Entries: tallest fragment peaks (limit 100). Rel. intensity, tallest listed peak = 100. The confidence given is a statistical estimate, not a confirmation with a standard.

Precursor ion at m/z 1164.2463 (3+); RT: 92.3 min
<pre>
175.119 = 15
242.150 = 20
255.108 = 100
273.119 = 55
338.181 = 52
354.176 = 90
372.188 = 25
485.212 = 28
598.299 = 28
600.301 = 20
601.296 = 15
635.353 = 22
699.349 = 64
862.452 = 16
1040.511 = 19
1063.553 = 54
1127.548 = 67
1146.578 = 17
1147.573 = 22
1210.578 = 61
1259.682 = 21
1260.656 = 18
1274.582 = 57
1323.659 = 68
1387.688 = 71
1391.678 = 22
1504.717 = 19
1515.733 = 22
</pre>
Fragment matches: 255.108 b3-18, 354.176 b4-18, 1387.688 y11, 1127.548 y9, 699.349 y5, 1210.578 y10-64, 1274.582 y10, 273.119 b3, 1063.553 y9-64, 338.181 y2, 598.299 y4, 485.212 y3, 372.188 b4, 635.353 y5-64, 1515.733 y12, 242.150 int(QL), 600.301 b6, 1040.511 y8, 175.119 y1
Likeliest peptide: NGTVLDLGSFGDKVETTQLQLM(+15.99)SNNLTLM(+15.99)YR
Conf.: 90%
Mods: oxidation on M22 and oxidation on M29; Formula: C149H244N40O52S2; Precursor mass error: +1.5 ppm; Share of listed intensity explained: 80%; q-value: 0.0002; Protein match: Polyphenol oxidase B, chloroplastic (Q08304); Position in protein: 265-295; Taxon: Solanum lycopersicum; Residues the ladder does not order: N1-T3, L5-D6, L7-L19, N24-L26

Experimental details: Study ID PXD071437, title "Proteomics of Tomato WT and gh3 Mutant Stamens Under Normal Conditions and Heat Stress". The biological material was derived from Solanum lycopersicum. Sample details: strain: Micro-Tom; material: stamens from 10 mm floral buds. Protease used: trypsin. The peptides were measured on Q Exactive.